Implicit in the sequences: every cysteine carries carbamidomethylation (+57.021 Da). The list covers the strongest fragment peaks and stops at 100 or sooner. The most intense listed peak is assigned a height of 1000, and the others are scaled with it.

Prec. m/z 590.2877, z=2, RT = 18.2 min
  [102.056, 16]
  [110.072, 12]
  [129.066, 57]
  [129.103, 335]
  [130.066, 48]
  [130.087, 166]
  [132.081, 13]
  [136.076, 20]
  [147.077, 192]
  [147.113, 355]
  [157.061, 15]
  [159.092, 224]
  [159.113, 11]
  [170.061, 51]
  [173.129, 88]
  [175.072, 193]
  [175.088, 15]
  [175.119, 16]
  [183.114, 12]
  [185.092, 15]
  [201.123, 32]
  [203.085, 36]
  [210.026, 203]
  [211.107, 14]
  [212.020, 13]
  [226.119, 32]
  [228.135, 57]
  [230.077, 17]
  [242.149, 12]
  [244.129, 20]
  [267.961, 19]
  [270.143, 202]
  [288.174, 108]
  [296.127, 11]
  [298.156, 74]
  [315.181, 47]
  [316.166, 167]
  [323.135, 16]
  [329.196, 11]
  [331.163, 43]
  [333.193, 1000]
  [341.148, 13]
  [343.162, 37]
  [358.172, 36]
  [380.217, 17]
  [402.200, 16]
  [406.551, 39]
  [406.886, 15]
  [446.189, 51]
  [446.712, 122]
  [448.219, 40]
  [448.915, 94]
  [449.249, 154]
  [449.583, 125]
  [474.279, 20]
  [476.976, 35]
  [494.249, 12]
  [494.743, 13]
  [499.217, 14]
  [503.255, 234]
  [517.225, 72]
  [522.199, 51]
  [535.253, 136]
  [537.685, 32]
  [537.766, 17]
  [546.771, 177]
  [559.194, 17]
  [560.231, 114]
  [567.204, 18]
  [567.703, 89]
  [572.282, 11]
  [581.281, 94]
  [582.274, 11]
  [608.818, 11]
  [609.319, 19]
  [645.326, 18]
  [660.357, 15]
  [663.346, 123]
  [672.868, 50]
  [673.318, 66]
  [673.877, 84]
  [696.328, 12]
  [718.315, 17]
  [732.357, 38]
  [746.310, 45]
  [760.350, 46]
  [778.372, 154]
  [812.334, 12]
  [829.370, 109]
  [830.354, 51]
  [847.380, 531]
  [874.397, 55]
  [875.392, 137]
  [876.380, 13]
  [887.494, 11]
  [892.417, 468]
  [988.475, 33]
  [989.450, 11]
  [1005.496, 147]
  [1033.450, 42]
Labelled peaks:
y1: 147.113
y2: 333.193
y3: 448.219
y4: 535.253
y5: 663.346
y6: 778.372
y7: 892.417
y7++: 446.712
y8: 1005.496
y8++: 503.255
y9++: 546.771
b2: 175.072
b4: 402.200
b5: 517.225
b6: 645.326
b7: 732.357
b8: 847.380
b9: 1033.450
y1-H2O: 129.103
y1-NH3: 130.087
y2-H2O: 315.181
y2-NH3: 316.166
y7-NH3: 875.392
y8-NH3: 988.475
y8-H2O++: 494.249
y8-NH3++: 494.743
y9-H2O++: 537.766
b2-H2O: 157.061
b3-H2O: 270.143
b5-H2O: 499.217
b8-H2O: 829.370
b8-NH3: 830.354
a2: 147.077
p-H2O++: 581.281
internal SI-CO: 173.129
internal SI-H2O: 183.114
internal SI: 201.123
internal IN: 228.135
internal ND: 230.077
internal DK: 244.129
internal DKS: 331.163
internal IND: 343.162
internal NDK: 358.172
internal DKSD: 446.189
imm. W: 159.092
Best candidate: SSINDKSDWK (0.99)
Share of listed intensity explained: 74%; Backbone bonds with an ion: 9 of 9; Source protein: Unconventional myosin-Ic (MYO1C, O00159); Protein positions: 276-285; Species: Homo sapiens; Observed mass: 1178.561 Da; Residues the ladder does not order: none

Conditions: Source species: Homo sapiens. Conditions of this sample: strain: HUVEC; material: endothelial cell lysate immunoprecipitate; treatment: VEGF; time: 60 min; method: nanoLC-MS/MS Q Exactive, label-free DDA. Precursor fragmentation: HCD.